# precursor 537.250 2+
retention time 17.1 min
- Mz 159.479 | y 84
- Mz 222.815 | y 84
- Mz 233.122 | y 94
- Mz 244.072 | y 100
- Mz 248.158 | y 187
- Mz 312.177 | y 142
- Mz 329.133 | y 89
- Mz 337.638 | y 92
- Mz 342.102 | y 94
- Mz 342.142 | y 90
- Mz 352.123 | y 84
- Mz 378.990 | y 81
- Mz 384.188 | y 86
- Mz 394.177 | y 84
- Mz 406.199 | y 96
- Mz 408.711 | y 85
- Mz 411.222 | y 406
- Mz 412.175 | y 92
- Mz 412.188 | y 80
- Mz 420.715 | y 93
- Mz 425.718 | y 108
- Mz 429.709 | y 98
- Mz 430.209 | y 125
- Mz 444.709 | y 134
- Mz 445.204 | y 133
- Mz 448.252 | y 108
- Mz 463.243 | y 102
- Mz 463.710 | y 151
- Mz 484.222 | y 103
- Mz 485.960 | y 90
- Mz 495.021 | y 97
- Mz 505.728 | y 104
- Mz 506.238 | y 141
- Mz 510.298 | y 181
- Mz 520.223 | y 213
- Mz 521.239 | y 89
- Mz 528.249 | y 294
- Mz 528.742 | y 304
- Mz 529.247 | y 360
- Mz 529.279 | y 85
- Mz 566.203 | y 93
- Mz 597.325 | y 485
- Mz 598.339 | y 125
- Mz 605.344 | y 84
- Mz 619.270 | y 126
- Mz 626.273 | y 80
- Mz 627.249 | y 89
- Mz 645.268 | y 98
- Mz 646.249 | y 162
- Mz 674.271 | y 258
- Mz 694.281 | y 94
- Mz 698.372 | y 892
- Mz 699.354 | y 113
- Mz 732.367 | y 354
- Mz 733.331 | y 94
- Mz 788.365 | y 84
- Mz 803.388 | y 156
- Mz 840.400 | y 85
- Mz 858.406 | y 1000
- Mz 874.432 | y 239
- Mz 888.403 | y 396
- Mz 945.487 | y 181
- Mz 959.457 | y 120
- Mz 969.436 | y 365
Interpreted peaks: y2 at 248.158, y3 at 411.222, y4 at 510.298, y5 at 597.325, y6 at 698.372, y7 at 858.406, y7^2 at 429.709, y8 at 959.457, y7-H2O at 840.400, b6-H2O at 645.268, b6-NH3 at 646.249, precursor-H2O^2 at 528.249, precursor-NH3^2 at 528.742, precursor-NH3^2 M+1 at 529.247
Top hit: NTC[Carbamidomethyl]TSVYTK - high
Modified residues: carbamidomethylation on C3
Matched intensity: 42%
Backbone bonds with an ion: 7 of 8
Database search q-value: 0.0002
Observed mass: 1072.485 Da
Order not fixed by the main ion series: T8-K9

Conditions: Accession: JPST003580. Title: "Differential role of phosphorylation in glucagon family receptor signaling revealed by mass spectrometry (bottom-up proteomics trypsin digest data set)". The sample was sourced from Homo sapiens. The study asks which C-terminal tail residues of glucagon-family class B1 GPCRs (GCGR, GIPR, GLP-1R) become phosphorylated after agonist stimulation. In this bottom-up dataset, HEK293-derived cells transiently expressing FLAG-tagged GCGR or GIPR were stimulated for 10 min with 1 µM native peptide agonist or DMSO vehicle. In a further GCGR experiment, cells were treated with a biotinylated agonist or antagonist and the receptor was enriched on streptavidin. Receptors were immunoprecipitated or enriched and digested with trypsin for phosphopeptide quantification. The sample: strain: FreeStyle 293-F; material: cells; treatment: biotinylated GCGR agonist; dose: 1 µM; time: 10 min. Proteolytic enzyme: trypsin.